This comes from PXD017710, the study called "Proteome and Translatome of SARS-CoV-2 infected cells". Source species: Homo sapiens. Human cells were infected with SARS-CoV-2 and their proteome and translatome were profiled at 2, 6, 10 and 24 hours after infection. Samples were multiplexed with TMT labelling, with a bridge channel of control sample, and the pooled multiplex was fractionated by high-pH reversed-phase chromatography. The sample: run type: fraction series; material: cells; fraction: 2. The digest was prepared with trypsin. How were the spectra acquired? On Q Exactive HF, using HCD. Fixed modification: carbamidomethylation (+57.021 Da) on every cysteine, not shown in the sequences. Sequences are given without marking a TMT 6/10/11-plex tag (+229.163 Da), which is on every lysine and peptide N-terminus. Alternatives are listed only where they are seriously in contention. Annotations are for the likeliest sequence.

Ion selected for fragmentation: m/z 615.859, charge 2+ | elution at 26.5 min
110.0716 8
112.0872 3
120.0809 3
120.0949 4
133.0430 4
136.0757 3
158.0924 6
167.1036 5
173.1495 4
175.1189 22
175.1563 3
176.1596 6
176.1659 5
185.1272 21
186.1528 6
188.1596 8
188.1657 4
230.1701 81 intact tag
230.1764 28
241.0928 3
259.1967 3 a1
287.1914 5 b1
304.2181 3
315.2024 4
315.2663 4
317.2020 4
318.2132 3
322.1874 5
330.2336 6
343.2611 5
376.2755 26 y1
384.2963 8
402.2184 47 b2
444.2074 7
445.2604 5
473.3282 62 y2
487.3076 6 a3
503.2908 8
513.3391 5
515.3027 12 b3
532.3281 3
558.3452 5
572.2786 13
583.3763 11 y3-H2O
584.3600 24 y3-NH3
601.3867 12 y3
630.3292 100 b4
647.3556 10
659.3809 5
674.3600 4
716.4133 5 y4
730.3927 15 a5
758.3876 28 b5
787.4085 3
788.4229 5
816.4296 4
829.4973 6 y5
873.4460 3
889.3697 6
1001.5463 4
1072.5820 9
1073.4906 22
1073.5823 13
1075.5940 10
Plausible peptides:
* GDLDQPK (secure)
Modifications: only the fixed ones; Formula: C48[13C]8H93N11[15N]2O17; Matched intensity: 57%; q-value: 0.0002; From protein: Vacuolar protein sorting-associated protein 53 homolog (VPS53, Q5VIR6); Protein positions: 402-408; Taxon: Homo sapiens; Observed mass: 1229.703 Da; Order taken from the database: none